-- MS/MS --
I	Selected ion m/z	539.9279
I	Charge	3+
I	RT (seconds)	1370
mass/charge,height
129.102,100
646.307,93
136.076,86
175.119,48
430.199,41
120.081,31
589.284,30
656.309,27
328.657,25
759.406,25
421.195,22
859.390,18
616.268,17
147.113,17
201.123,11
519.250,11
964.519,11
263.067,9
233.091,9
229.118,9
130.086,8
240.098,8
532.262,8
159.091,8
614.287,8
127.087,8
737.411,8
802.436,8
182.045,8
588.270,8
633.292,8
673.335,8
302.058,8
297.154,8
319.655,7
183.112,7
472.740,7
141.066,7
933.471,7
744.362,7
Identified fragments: 175.119 -> y1 +R; 532.262 -> y5; 589.284 -> y6 +G; 646.307 -> y7 +G; 616.268 -> b6; 744.362 -> b7 +K; 859.390 -> b8 +D; 141.066 -> b2-H2O; 421.195 -> b8-H2O^2; 588.270 -> a6; 159.091 -> imm(W)
Suggested sequence: ASDRGEKDLGGGGGWR 99%
Mods: none
Molecular formula: C66H104N24O24
Calculated monoisotopic mass: 1616.7655 Da
Mass error: -2.3 ppm
Bonds covered: 7 of 15
From protein: Eukaryotic translation initiation factor 3 subunit A (DPMN_164992, A0A9D4EW33)
Measured neutral mass: 1616.762 Da

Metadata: Source species: Dreissena polymorpha. For digestion, trypsin was used. These spectra were measured on Q Exactive HF.